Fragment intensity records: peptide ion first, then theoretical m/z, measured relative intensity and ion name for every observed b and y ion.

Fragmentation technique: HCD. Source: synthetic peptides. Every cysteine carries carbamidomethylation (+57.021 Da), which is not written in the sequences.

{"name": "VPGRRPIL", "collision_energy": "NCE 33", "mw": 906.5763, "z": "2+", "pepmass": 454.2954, "x": [132.102,197.128,245.186,283.680,404.761,410.251,566.352,711.462,808.515], "I": [27,9,13,12,100,8,14,10,10], "assignment": ["y1","b2","y2","b5++","y7++","b4","b5","y6","y7"]}

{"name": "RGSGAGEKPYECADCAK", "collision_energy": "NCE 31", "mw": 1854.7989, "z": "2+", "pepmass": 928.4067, "x": [218.150,301.162,378.181,429.220,493.208,564.245,615.284,646.788,682.307,724.275,739.820,743.379,819.835,853.318,855.354,1003.496,1016.381,1113.434,1132.538,1241.529,1363.606,1478.633], "I": [9,8,61,9,24,16,54,7,9,31,48,100,23,13,39,11,6,64,29,15,17,53], "assignment": ["y2","b3","y3","b5","y4","y5","b7","b12++","b13++","y6","b14++","b8","b15++","y7","b16++","b10","y8","y9","b11","y10","b13","b14"]}

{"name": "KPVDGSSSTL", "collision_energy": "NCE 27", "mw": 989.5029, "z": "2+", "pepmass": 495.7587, "x": [132.102,226.155,233.150,292.656,320.182,325.223,336.172,379.688,407.214,430.211,440.250,497.272,551.267,584.304,666.294,671.336,758.368,765.362,859.416], "I": [58,4,42,1,2,15,1,2,8,5,5,2,1,6,4,23,60,3,100], "assignment": ["y1","b2","y2","b6++","y3","b3","b7++","b8++","y4","b9++","b4","b5","y6","b6","y7","b7","b8","y8","b9"]}

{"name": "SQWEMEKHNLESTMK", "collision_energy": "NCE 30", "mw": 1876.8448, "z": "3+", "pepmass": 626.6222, "x": [147.113,216.098,278.153,402.177,466.233,480.234,531.220,544.282,595.276,674.323,708.360,738.845,822.403,831.884,959.461,1087.556], "I": [13,48,6,2,10,6,2,7,8,26,7,31,9,100,17,5], "assignment": ["y1","b2","y2","b3","y4","y8++","b4","y9++","y5","y11++","y6","y12++","y7","y13++","y8","y9"]}

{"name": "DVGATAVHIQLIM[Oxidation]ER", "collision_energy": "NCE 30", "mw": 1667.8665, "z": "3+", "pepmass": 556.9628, "x": [175.119,215.103,272.124,304.162,343.161,444.209,451.197,528.287,564.281,577.821,613.340,663.864,677.365,699.382,727.893,805.424,918.508,1055.567,1154.635], "I": [4,25,14,1,2,1,3,24,4,5,7,18,5,7,100,17,15,17,1], "assignment": ["y1","b2","b3","y2","b4","b5","y3","y8++","y4","y9++","y10++","y11++","y5","y12++","y13++","y6","y7","y8","y9"]}

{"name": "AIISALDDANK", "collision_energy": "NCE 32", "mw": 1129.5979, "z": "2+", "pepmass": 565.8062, "x": [147.113,185.128,261.156,298.213,332.193,373.688,385.245,447.220,456.282,473.746,562.247,675.331,746.368,833.400,946.484], "I": [7,70,14,11,13,1,5,14,3,4,20,28,35,100,54], "assignment": ["y1","b2","y2","b3","y3","y7++","b4","y4","b5","y9++","y5","y6","y7","y8","y9"]}

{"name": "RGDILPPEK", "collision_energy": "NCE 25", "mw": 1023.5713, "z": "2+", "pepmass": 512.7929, "x": [147.113,276.155,278.166,326.692,329.157,373.208,375.219,439.740,442.241,470.261,555.325,583.345,652.378,696.429,868.477,878.473], "I": [22,1,3,17,12,13,3,1,8,70,100,2,10,6,1,31], "assignment": ["y1","y2","b5++","b6++","b3","y3","b7++","b8++","b4","y4","b5","y5","b6","y6","y8","b8"]}

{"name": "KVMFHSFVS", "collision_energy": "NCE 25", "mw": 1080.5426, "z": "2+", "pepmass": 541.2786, "x": [106.050,205.118,228.171,322.173,352.187,359.211,365.689,439.219,439.223,488.757,506.280,576.278,643.338,723.346,730.370,854.387,877.439,953.455,976.507], "I": [4,13,3,1,2,3,7,39,39,100,3,5,7,3,4,8,11,6,3], "assignment": ["y1","y2","b2","b5++","y3","b3","b6++","y4","b7++","b8++","b4","y5","b5","y6","b6","y7","b7","y8","b8"]}

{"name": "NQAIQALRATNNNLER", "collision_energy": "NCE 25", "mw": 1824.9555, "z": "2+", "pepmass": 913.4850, "x": [175.119,243.109,304.162,314.146,417.246,427.230,531.289,626.326,645.331,705.366,759.374,761.908,792.434,860.422,895.511,931.459,1409.724], "I": [100,44,6,57,6,21,7,9,7,7,8,7,7,14,14,24,10], "assignment": ["y1","b2","y2","b3","y3","b4","y4","b6","y5","b13++","y6","b14++","y14++","y7","b8","y8","b13"]}

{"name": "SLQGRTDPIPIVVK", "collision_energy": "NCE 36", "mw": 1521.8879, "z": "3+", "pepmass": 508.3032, "x": [147.113,173.128,201.123,246.181,278.197,329.182,345.250,379.693,428.220,458.334,542.305,555.386,597.864,643.352,661.893,668.471,758.379,765.523,855.432,968.516], "I": [19,100,12,20,8,1,17,2,1,4,1,45,7,2,12,1,29,6,11,3], "assignment": ["y1","y3++","b2","y2","y5++","b3","y3","b7++","b8++","y4","b5","y5","y11++","b6","y12++","y6","b7","y7","b8","b9"]}